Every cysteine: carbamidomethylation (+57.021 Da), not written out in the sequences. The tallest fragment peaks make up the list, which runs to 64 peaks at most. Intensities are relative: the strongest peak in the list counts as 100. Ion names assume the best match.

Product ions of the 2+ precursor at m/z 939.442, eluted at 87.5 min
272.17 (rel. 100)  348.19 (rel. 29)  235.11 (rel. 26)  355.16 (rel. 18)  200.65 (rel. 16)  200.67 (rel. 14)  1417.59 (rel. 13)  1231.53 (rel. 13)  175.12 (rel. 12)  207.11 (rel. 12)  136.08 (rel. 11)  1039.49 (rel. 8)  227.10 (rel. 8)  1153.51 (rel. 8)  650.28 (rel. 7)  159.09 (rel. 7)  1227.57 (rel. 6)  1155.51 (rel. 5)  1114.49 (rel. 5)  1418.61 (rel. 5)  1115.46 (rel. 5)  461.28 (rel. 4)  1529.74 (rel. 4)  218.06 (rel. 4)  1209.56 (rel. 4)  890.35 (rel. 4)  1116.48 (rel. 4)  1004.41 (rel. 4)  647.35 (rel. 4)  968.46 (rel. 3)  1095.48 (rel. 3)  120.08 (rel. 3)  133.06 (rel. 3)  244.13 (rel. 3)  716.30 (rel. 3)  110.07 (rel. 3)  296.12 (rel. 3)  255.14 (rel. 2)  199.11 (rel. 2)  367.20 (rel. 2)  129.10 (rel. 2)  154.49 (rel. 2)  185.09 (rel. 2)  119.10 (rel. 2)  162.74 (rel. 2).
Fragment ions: 175.12 y1 | 272.17 y2 | 1004.41 y8 | 1231.53 y10 | 235.11 b2 | 348.19 b3 | 461.28 b4 | 647.35 b5 | 255.14 y2-NH3 | 207.11 a2 | 120.08 immonium F | 159.09 immonium W
Sequence: SFLIWVQNMQEDDPR (high)
PTMs: none
Chemical formula: C83H124N22O26S
Calculated mass: 1876.8778 Da
Explained intensity: 54%
Protein: Rab GDP dissociation inhibitor (411765, A0A7M7R9B8)
Precursor neutral mass: 1876.869 Da

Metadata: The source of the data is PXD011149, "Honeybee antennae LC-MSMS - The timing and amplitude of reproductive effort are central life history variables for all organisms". Sample origin: Apis mellifera. The study asks why honey bees selected for royal jelly production raise far more queens, focusing on sensory differences in nurse bees. Antennal proteomes of nurse bees from unselected Italian bees and royal jelly bees (3 colonies each) were compared by label-free quantification. Proteolysis: trypsin. The mass spectrometer was Q Exactive.